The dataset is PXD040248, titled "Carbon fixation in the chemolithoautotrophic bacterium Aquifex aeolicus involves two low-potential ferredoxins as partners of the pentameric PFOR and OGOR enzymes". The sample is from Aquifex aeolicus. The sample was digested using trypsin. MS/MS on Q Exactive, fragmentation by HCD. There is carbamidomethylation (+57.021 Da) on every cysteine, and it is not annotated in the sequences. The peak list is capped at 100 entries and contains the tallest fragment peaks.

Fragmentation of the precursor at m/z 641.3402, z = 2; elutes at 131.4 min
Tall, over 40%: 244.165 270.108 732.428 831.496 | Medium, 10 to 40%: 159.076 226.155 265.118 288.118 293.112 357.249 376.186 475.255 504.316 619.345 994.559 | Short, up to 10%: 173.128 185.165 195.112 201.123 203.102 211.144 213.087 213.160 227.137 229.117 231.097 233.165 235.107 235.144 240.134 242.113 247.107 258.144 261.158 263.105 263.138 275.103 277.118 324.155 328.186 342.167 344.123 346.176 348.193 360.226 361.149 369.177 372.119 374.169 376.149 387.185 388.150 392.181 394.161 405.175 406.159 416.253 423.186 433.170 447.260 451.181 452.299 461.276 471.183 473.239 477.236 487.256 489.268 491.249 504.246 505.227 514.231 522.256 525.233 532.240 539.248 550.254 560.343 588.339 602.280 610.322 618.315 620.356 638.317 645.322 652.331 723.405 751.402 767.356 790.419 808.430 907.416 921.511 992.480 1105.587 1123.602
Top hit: GTEYVIDFLPK [near certain]
Mods: none; Formula: C61H92N12O18; Theoretical neutral mass: 1280.6653 Da; Intensity explained: 82%; Bonds covered: 8 of 10; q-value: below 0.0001; Protein match: Nitrogen regulatory protein P-II (glnB, O66513); Protein positions: 48-58; Organism: Aquifex aeolicus; Precursor neutral mass: 1280.666 Da
Peak labels:
| m/z | ion |
|---|---|
| 244.165 | y2 |
| 357.249 | y3 |
| 504.316 | y4 |
| 619.345 | y5 |
| 732.428 | y6 |
| 831.496 | y7 |
| 416.253 | y7^2+ |
| 994.559 | y8 |
| 1123.602 | y9 |
| 159.076 | b2 |
| 288.118 | b3 |
| 451.181 | b4 |
| 550.254 | b5 |
| 226.155 | y2-H2O |
| 227.137 | y2-NH3 |
| 489.268 | y8-NH3^2+ |
| 1105.587 | y9-H2O |
| 270.108 | b3-H2O |
| 433.170 | b4-H2O |
| 532.240 | b5-H2O |
| 645.322 | b6-H2O |
| 907.416 | b8-H2O |
| 423.186 | a4 |
| 522.256 | a5 |
| 185.165 | internal VI-CO |
| 201.123 | internal ID-CO |
| 203.102 | internal TE-CO |
| 211.144 | internal LP |
| 213.087 | internal TE-H2O |
| 213.160 | internal VI |
| 229.117 | internal ID |
| 231.097 | internal TE |
| 233.165 | internal FL-CO |
| 235.107 | internal DF-CO |
| 235.144 | internal YV-CO |
| 261.158 | internal FL |
| 263.105 | internal DF |
| 263.138 | internal YV |
| 265.118 | internal EY-CO |
| 275.103 | internal EY-H2O |
| 293.112 | internal EY |
| 328.186 | internal VID |
| 374.169 | internal EYV-H2O |
| 376.149 | internal TEY-H2O |
| 376.186 | internal IDF |
| 392.181 | internal EYV |
| 394.161 | internal TEY |
| 473.239 | internal DFLP |
| 475.255 | internal VIDF |
| 491.249 | internal YVID |
Probably mixed in: RVPVPDGSLIDLTVVVNK (3+), giving y3 360.226, b4 452.299, b8 808.430, b9 921.511